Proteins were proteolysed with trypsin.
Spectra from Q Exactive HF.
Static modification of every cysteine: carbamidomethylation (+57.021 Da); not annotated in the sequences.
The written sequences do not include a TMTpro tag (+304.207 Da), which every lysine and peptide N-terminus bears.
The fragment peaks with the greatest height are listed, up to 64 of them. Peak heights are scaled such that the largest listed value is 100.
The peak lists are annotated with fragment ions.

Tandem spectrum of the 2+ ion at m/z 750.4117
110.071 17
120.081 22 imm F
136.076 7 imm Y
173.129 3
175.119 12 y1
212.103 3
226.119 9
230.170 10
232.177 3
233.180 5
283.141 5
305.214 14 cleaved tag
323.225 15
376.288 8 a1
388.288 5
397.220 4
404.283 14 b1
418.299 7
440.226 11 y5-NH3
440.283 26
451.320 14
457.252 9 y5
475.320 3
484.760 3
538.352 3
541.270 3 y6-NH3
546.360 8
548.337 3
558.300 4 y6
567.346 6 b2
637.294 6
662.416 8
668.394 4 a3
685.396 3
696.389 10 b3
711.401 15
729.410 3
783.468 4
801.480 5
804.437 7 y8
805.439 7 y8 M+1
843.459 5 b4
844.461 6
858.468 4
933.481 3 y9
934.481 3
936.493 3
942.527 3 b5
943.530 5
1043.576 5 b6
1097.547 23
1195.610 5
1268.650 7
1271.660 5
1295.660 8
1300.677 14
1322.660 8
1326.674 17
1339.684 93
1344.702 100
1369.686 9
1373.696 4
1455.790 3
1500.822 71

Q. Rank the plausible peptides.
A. VYEFVTPGGAR
Reliability: 99%

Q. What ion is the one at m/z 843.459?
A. The peak at m/z 843.459 comes from b4, that is, the first 4 residues (VYEF), charge 1+.

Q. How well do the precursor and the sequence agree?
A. The calculated value is m/z 750.4125, and the resulting error is -1.1 ppm.